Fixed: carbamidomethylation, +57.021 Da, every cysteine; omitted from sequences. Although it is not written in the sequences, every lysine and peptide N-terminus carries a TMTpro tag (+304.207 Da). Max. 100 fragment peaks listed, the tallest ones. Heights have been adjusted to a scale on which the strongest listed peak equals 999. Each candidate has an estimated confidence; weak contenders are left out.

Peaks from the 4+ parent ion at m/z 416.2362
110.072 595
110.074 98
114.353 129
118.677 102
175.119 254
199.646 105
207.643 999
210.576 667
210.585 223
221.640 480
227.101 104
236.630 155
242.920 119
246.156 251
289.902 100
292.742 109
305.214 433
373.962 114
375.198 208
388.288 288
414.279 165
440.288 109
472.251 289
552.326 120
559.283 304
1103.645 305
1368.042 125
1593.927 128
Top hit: HGKGDSPEAR
Match confidence: 99%
Mods: only the fixed ones
Monoisotopic mass: 1660.9142 Da
Error: +0.9 ppm
Explained intensity: 52%
Bond coverage: 6 of 9
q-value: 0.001
Protein: Vinculin (VCL, A0A9F2N7E9)
Protein positions: 451-460
Order not shown by the fragments: G2-D5
Assigned peaks:
- H immonium, 110.072
- y1, 175.119
- b1²⁺, 221.640
- PE internal, 227.101
- y4²⁺, 236.630
- y2, 246.156
- cleaved tag, 305.214
- y3, 375.198
- a1, 414.279
- y4, 472.251
- b5²⁺, 552.326
- y5, 559.283
- b5, 1103.645

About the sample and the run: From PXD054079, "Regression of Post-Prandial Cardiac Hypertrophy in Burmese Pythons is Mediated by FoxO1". The sample originates from Python bivittatus. Sample conditions: material: heart ventricle tissue; mixed: pooled feeding timepoints (TMT multiplex). Digestion enzyme: trypsin. Note that the instrument was Q Exactive HF-X. Charge deconvolution was applied to those fragments whose charge was readable.